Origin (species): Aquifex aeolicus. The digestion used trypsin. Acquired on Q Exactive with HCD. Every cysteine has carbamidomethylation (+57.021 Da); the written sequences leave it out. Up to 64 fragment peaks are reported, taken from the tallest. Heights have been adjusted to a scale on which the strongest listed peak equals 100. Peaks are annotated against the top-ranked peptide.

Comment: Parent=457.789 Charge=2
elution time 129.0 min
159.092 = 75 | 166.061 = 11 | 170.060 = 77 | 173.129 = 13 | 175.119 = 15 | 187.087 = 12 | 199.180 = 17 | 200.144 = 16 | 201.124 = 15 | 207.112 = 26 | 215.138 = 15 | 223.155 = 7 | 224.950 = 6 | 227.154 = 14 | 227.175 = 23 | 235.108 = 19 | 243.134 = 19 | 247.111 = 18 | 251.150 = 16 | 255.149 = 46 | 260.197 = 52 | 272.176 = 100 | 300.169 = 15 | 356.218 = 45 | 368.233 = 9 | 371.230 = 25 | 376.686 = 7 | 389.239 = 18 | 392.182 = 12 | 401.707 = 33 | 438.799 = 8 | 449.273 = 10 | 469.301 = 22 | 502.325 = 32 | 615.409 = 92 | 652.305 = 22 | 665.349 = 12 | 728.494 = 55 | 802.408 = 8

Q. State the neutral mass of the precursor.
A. From (m/z − 1.00728) × 2 we get 913.563 Da.

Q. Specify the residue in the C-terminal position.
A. It is lysine (K).

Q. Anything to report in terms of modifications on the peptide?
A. No modifications to list.

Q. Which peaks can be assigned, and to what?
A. 260.20 y2; 389.24 y3; 502.33 y4; 615.41 y5; 728.49 y6; 300.17 b2; 371.23 y3-H2O; 272.18 a2; 449.27 precursor-NH3++; 199.18 int II-CO; 215.14 int LE-CO; 227.18 int II; 243.13 int LE; 356.22 int ILE; 469.30 int IILE; 159.09 Imm-W

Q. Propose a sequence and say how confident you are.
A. WIILELK
Posterior probability: 0.99

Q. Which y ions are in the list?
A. y2, y3, y4, y5 and y6.